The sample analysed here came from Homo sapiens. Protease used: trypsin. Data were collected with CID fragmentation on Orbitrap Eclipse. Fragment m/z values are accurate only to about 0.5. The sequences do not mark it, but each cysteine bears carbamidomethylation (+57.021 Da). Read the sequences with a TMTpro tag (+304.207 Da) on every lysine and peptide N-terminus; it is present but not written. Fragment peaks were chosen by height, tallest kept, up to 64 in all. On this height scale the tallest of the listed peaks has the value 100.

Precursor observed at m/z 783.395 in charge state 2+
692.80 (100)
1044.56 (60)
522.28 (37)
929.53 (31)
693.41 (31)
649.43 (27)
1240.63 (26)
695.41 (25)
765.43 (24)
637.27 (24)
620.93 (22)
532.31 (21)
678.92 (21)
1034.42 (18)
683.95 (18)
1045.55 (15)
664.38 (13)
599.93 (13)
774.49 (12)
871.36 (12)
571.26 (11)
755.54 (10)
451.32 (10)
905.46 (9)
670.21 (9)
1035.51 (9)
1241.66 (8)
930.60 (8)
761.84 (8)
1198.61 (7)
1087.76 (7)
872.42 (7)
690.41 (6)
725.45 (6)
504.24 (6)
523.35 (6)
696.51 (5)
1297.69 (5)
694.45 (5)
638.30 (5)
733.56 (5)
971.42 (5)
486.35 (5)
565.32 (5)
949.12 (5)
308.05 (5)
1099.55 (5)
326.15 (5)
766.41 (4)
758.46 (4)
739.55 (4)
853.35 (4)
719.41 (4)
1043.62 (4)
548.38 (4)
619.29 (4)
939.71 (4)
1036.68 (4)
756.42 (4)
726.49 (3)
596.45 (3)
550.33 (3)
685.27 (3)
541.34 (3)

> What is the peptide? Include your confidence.
GAVYSFDPVGSY
Confidence: very strong, 99%

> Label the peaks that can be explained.
* 1044.56 = b7
* 522.28 = y5
* 929.53 = b6
* 1240.63 = b9
* 695.41 = b4
* 765.43 = b5-NH3
* 637.27 = y6
* 532.31 = b3
* 1034.42 = y9
* 1045.55 = b7 isotope
* 774.49 = prec-H2O 2+
* 871.36 = y8
* 1035.51 = y9 isotope
* 1241.66 = b9 isotope
* 930.60 = b6 isotope
* 872.42 = y8 isotope
* 523.35 = y5 isotope
* 696.51 = b4 isotope
* 1297.69 = b10
* 638.30 = y6 isotope
* 308.05 = y3-H2O
* 326.15 = y3
* 853.35 = y8-H2O
* 619.29 = y6-H2O

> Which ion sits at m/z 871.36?
The ion at m/z 871.36 is y8, corresponding to the last 8 residues (SFDPVGSY), charge 1+.

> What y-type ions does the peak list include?
y3, y5, y6, y8 and y9.

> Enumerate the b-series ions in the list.
b3, b4, b6, b7, b9 and b10.

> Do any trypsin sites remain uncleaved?
None were missed.